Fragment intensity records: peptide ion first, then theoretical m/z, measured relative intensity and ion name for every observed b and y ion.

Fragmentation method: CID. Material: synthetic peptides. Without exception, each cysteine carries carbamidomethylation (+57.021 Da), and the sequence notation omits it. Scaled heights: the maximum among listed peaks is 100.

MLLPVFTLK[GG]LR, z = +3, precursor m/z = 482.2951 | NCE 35
• (175.119 | 4) y1
• (245.132 | 29) b2
• (265.674 | 2) y3²⁺
• (288.203 | 14) y2
• (322.216 | 8) y4²⁺
• (358.216 | 14) b3
• (372.740 | 17) y5²⁺
• (446.274 | 8) y6²⁺
• (530.341 | 28) y3
• (544.335 | 57) y8²⁺
• (554.337 | 7) b5
• (579.341 | 4) b9²⁺
• (600.877 | 100) y9²⁺
• (635.883 | 2) b10²⁺
• (643.425 | 12) y4
• (657.419 | 28) y10²⁺
• (701.405 | 10) b6
• (744.473 | 7) y5
• (802.453 | 8) b7
• (891.541 | 2) y6
• (915.537 | 1) b8

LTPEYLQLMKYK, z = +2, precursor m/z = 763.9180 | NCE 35
• (310.176 | 2) y2
• (438.271 | 1) y3
• (462.273 | 1) y7²⁺
• (569.312 | 2) y4
• (656.852 | 100) y10²⁺
• (682.396 | 2) y5
• (707.376 | 6) y11²⁺
• (717.382 | 1) b6
• (810.454 | 2) y6
• (923.538 | 2) y7
• (958.524 | 1) b8
• (1086.602 | 3) y8
• (1089.565 | 2) b9
• (1312.697 | 7) y10
• (1380.723 | 1) b11

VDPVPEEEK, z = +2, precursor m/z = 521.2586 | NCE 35
• (215.103 | 5) b2
• (411.224 | 5) b4
• (414.211 | 100) y7²⁺
• (471.724 | 2) y8²⁺
• (631.293 | 13) y5
• (827.415 | 19) y7

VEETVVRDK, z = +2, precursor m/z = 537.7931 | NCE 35
• (229.118 | 50) b2
• (259.158 | 6) y4²⁺
• (262.140 | 8) y2
• (358.161 | 14) b3
• (359.216 | 8) y6²⁺
• (407.227 | 3) b7²⁺
• (418.241 | 31) y3
• (423.738 | 98) y7²⁺
• (459.209 | 16) b4
• (464.740 | 6) b8²⁺
• (488.259 | 69) y8²⁺
• (517.309 | 81) y4
• (558.277 | 6) b5
• (616.378 | 47) y5
• (657.345 | 2) b6
• (717.425 | 69) y6
• (813.446 | 12) b7
• (846.468 | 100) y7
• (928.473 | 36) b8
• (975.511 | 6) y8